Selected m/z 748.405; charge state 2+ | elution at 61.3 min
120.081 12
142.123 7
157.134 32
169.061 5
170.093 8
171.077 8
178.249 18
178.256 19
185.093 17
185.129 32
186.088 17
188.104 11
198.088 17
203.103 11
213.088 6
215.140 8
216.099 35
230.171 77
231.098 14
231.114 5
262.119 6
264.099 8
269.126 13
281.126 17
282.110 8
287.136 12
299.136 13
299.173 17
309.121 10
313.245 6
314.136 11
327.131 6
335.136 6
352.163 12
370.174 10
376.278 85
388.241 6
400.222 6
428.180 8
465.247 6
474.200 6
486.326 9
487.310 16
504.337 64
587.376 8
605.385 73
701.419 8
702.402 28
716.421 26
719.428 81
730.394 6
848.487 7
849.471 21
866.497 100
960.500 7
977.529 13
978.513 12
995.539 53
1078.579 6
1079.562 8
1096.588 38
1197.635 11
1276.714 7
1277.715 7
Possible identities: {"IANTTEFNTQK[TMT6plex]": "99%"}
PTMs: a TMT 6/10/11-plex tag on K11; Chemical formula: C62[13C]4H107N16[15N]O22; Bonds covered: 9 of 10; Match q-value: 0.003; Source protein: Flagellin (Dhaf_4189, B8FTV4); Taxon: Desulfitobacterium hafniense; Order not fixed by the main ion series: I1-A2
Ions assigned:
120.081 12 imm. F
142.123 7 unassigned
157.134 32 a2
169.061 5 unassigned
170.093 8 unassigned
171.077 8 unassigned
178.249 18 unassigned
178.256 19 unassigned
185.093 17 TT-H2O internal
185.129 32 b2
186.088 17 AN internal
188.104 11 NT-CO internal
198.088 17 NT-H2O internal
203.103 11 TT internal
213.088 6 TE-H2O internal
215.140 8 unassigned
216.099 35 NT internal
230.171 77 intact tag
231.098 14 TE internal
231.114 5 unassigned
262.119 6 FN internal
264.099 8 unassigned
269.126 13 ANT-H2O internal
281.126 17 unassigned
282.110 8 unassigned
287.136 12 ANT internal
299.136 13 unassigned
299.173 17 b3
309.121 10 unassigned
313.245 6 unassigned
314.136 11 unassigned
327.131 6 unassigned
335.136 6 unassigned
352.163 12 unassigned
370.174 10 unassigned
376.278 85 y1
388.241 6 unassigned
400.222 6 b4
428.180 8 unassigned
465.247 6 unassigned
474.200 6 unassigned
486.326 9 y2-H2O
487.310 16 y2-NH3
504.337 64 y2
587.376 8 y3-H2O
605.385 73 y3
701.419 8 y4-H2O
702.402 28 y4-NH3
716.421 26 unassigned
719.428 81 y4
730.394 6 unassigned
848.487 7 y5-H2O
849.471 21 y5-NH3
866.497 100 y5
960.500 7 unassigned
977.529 13 y6-H2O
978.513 12 y6-NH3
995.539 53 y6
1078.579 6 y7-H2O
1079.562 8 y7-NH3
1096.588 38 y7
1197.635 11 y8
1276.714 7 unassigned
1277.715 7 unassigned

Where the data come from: The sample material stems from Desulfitobacterium hafniense DCB-2. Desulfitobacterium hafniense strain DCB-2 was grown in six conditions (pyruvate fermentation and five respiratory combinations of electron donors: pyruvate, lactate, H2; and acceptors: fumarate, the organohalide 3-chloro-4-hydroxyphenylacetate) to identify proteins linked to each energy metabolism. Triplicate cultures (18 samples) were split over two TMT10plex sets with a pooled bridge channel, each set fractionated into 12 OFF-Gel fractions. Sample conditions: strain: DCB-2; material: cells; extract: OFF-Gel peptide fraction; fraction: 06. The proteins had been digested by trypsin. Fragmentation by HCD; spectra measured on Orbitrap Fusion Lumos.